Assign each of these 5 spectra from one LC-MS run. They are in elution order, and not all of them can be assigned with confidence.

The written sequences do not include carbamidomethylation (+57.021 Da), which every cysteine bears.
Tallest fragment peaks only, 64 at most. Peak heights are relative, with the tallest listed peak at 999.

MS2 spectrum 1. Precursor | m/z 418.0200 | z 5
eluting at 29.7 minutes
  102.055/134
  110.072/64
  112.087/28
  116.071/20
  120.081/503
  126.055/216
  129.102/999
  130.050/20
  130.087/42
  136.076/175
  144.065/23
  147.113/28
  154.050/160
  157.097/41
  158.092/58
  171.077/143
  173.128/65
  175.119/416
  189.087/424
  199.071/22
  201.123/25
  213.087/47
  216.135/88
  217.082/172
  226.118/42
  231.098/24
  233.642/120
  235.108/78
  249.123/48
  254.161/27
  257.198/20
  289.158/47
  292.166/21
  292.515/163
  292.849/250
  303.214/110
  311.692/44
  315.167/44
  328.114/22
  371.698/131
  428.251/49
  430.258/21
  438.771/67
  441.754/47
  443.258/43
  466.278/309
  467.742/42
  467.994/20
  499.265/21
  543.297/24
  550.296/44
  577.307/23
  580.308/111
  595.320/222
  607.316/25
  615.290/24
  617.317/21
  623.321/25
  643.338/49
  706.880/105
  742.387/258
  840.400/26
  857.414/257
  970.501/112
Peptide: LSEESKKADKLDFEYKR
Match confidence: 0.90
Order not fixed by the main ion series: L1-S2, S5-K6, K7-A8, D9-K10
Annotation: immonium E = 102.055; immonium R-NH3 = 112.087; immonium F = 120.081; immonium Y = 136.076; y1-NH3 = 158.092; a2 = 173.128; y1 = 175.119; int(SE-CO) = 189.087; int(SE-H2O) = 199.071; b2 = 201.123; int(SK) = 216.135; int(SE) = 217.082; y3(2+) = 233.642; int(KK) = 257.198; y4-H2O(2+) = 289.158; int(YK) = 292.166; y2 = 303.214; int(KAD) = 315.167; y5(2+) = 371.698; int(ADKL) = 428.251; int(KKAD) = 443.258; y3 = 466.278; y13(3+) = 543.297; y4-H2O = 577.307; y4 = 595.320; y9(2+) = 607.316; y11(2+) = 706.880; y5 = 742.387; y6 = 857.414; y7 = 970.501

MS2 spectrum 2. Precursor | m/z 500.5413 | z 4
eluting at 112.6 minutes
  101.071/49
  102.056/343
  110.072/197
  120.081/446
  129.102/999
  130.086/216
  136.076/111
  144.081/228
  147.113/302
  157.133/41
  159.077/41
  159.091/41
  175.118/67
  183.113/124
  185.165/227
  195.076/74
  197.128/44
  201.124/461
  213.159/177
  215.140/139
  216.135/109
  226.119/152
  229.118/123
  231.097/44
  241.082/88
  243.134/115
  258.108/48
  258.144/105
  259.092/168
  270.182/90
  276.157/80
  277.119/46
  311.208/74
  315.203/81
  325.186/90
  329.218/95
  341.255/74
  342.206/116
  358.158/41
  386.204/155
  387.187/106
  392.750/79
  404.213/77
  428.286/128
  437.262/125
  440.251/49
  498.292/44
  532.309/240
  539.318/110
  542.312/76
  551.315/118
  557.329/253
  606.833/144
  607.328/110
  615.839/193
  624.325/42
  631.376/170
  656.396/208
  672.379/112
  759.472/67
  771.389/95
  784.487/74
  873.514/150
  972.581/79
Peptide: SKLVEVIEEVNKVKQEK
Match confidence: 0.99
Order not fixed by the main ion series: S1-K2
Annotation: immonium Q = 101.071; immonium E = 102.056; y1-H2O = 129.102; y1-NH3 = 130.086; y1 = 147.113; b2 = 216.135; y2-H2O = 258.144; y2 = 276.157; b3-H2O = 311.208; b3 = 329.218; int(KLV) = 341.255; int(EEV) = 358.158; y3-H2O = 386.204; y3-NH3 = 387.187; y3 = 404.213; b4 = 428.286; y7(2+) = 437.262; y4 = 532.309; b5-H2O = 539.318; y9-H2O(2+) = 542.312; y9(2+) = 551.315; b5 = 557.329; y10-H2O(2+) = 606.833; y10-NH3(2+) = 607.328; y10(2+) = 615.839; y5 = 631.376; b6 = 656.396; y11(2+) = 672.379; y6 = 759.472; y7 = 873.514; y8 = 972.581

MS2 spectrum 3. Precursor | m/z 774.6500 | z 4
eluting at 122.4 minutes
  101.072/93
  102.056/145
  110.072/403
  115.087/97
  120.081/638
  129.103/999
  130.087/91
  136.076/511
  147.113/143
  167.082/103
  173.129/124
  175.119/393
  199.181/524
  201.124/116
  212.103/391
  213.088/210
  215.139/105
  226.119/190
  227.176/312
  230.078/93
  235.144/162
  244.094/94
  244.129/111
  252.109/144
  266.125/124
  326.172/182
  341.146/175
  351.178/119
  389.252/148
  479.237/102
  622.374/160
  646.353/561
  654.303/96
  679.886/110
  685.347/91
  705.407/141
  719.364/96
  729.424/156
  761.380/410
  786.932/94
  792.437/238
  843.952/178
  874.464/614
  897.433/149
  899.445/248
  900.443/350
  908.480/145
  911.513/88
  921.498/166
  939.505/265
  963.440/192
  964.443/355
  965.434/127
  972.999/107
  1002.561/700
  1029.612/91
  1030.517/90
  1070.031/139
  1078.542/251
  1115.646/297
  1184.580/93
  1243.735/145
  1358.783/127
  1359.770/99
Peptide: ILVNHQSFPNEENDVDKIKLDQETLR isolated at M+1
Match confidence: 0.85
Order not fixed by the main ion series: V3-Q6, P9-N10, Q22-E23, T24-L25
Annotation: immonium Q = 101.072; immonium E = 102.056; immonium H = 110.072; immonium F = 120.081; y1 = 175.119; a2 = 199.181; int(PN) = 212.103; int(TL) = 215.139; b2 = 227.176; int(ND) = 230.078; int(NE) = 244.094; int(DK) = 244.129; int(NH) = 252.109; int(HQ) = 266.125; int(PNE) = 341.146; int(VNH) = 351.178; y3 = 389.252; int(VNHQ) = 479.237; y10(2+) = 622.374; y5 = 646.353; y11(2+) = 679.886; b6 = 705.407; y18(3+) = 719.364; y12(2+) = 729.424; y6 = 761.380; y13(2+) = 786.932; b7 = 792.437; y14(2+) = 843.952; y7 = 874.464; y15(2+) = 908.480; a8 = 911.513; b8-H2O = 921.498; b8 = 939.505; y16(2+) = 972.999; y8 = 1002.561; y18-NH3(2+) = 1070.031; y18(2+) = 1078.542; y9 = 1115.646; y10 = 1243.735

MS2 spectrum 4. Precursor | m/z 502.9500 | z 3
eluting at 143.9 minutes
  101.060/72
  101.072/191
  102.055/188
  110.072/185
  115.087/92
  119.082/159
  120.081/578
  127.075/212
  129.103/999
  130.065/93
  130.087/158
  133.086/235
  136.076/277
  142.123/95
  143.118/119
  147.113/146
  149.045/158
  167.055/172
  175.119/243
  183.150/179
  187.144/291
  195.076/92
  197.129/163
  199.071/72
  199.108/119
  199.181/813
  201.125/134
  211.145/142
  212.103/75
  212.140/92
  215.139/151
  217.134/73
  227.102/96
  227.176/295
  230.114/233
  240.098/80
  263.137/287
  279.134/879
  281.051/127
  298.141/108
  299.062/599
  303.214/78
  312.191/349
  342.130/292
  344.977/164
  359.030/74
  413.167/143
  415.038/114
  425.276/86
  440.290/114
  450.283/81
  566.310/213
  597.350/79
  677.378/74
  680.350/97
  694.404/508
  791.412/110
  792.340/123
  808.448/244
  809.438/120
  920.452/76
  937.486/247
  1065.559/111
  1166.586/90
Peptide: ILLTQENPFFRK isolated at M+1
Match confidence: 0.65
Alternative assignments: ILLTQ(deam)ENPFFRK [0.20]
Deamidation and a 13C precursor both add about 1 Da.
Annotation for the leading candidate: immonium Q = 101.072; immonium E = 102.055; immonium F = 120.081; y1-H2O = 129.103; y1-NH3 = 130.087; y1 = 147.113; a2 = 199.181; y3-NH3(2+) = 217.134; b2 = 227.176; y2 = 303.214; y3 = 450.283; y4 = 597.350; y5-NH3 = 677.378; y5 = 694.404; y6 = 808.448; y7 = 937.486; y9 = 1166.586

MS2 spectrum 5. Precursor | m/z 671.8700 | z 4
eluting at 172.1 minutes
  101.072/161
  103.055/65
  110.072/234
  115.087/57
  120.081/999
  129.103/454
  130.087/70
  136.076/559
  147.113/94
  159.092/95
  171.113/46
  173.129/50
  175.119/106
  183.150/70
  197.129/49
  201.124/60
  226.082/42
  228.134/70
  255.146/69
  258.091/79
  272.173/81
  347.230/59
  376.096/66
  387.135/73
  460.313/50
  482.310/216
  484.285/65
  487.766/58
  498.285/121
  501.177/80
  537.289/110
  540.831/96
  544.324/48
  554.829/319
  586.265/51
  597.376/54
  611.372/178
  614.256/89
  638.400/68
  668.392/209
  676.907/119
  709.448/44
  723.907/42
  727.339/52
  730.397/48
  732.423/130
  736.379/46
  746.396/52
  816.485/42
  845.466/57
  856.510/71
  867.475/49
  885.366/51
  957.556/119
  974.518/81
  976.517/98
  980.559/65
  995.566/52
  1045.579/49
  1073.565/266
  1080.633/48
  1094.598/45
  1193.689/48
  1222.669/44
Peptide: KLSQERPGVLLNQFPCENLLTVK isolated at M+1
Match confidence: 0.90
Order not fixed by the main ion series: K1-V9, E17-L19, T21-V22
Annotation: immonium Q = 101.072; immonium F = 120.081; y1-H2O = 129.103; y1-NH3 = 130.087; y1 = 147.113; int(LS-CO) = 173.129; int(LS) = 201.124; int(LN) = 228.134; int(PC) = 258.091; y3 = 347.230; int(PCE) = 387.135; y4 = 460.313; b9(2+) = 498.285; int(PCEN) = 501.177; y9(2+) = 537.289; b10(2+) = 554.829; b11(2+) = 611.372; b12(2+) = 668.392; b13-NH3(2+) = 723.907; b13(2+) = 732.423; y7 = 816.485; y8 = 976.517; b9 = 995.566; y9 = 1073.565

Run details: The sample was taken from Homo sapiens. Conditions of this sample: material: peripheral blood mononuclear cells; treatment: untreated control; extract: cytoplasmic proteins; method: LC-MS/MS, Q Exactive. Protease for the digest: trypsin. Precursor fragmentation: HCD.